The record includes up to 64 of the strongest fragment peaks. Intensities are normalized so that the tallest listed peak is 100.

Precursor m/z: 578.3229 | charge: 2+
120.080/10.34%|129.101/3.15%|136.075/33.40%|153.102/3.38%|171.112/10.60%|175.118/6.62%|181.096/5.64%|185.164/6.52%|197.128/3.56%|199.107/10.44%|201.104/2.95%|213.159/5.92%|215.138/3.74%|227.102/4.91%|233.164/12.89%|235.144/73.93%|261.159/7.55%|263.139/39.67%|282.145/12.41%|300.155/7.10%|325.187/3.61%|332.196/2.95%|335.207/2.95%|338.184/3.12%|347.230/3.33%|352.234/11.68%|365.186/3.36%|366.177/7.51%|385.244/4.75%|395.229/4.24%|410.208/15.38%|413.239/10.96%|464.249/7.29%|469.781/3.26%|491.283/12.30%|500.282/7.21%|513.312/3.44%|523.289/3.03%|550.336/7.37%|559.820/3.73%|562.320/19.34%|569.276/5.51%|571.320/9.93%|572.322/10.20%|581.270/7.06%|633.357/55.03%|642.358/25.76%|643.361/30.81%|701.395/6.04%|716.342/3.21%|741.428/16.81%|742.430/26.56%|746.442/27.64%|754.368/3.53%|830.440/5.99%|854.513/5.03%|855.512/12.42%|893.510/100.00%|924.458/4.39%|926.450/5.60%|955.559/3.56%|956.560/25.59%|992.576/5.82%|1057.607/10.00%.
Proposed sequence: YVFLAAGSSLK, probability 99%
Modified residues: none | Error: -2.0 ppm | Explained intensity: 52% | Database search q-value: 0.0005 | Neutral mass: 1154.631 Da | Order not shown by the fragments: G7-S8, S9-K11
Annotation: 347.230 y3; 491.283 y5; 562.320 y6; 633.357 y7; 746.442 y8; 893.510 y9; 992.576 y10; 263.139 b2; 410.208 b3; 523.289 b4; 129.101 y1-H2O; 235.144 a2; 233.164 int FL-CO; 261.159 int FL; 332.196 int FLA; 120.080 immonium F; 136.075 immonium Y

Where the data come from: Species listed for the study: Yarrowia lipolytica and Rhodotorula toruloides. Conditions of this sample: strain: IFO0880; material: cells; method: label-free data-dependent acquisition, Orbitrap Fusion Lumos. Protein digestion was performed with trypsin. Fragmentation method: HCD.